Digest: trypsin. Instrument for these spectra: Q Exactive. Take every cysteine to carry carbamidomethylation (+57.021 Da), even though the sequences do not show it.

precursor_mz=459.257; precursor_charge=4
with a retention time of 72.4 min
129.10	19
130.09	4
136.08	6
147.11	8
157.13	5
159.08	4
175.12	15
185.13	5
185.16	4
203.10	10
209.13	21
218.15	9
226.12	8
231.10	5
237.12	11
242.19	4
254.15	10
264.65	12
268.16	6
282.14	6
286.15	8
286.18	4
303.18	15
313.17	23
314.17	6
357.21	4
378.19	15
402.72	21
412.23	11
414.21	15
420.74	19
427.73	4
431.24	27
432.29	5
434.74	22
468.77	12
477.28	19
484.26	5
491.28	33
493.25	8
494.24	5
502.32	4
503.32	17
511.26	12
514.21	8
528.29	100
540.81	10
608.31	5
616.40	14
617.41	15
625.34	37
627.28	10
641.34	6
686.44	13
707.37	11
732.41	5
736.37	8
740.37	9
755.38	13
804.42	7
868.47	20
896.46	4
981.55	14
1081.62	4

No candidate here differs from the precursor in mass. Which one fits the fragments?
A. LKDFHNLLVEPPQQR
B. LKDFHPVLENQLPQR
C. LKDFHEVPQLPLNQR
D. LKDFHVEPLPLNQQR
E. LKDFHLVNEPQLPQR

Option A, LKDFHNLLVEPPQQR.

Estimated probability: 0.98
Identified fragments:
175.12: y1
226.12: internal PQ
242.19: b2
264.65: y4²⁺
286.15: y2-NH3
303.18: y2
313.17: y5²⁺
357.21: b3
378.19: b6²⁺
414.21: y3-NH3
431.24: y3
434.74: b7²⁺
491.28: b8²⁺
511.26: y4-NH3
514.21: internal DFHN
528.29: y4
540.81: b9²⁺
608.31: y5-NH3
625.34: y5
641.34: b5
736.37: y6-H2O
755.38: b6
868.47: b7
981.55: b8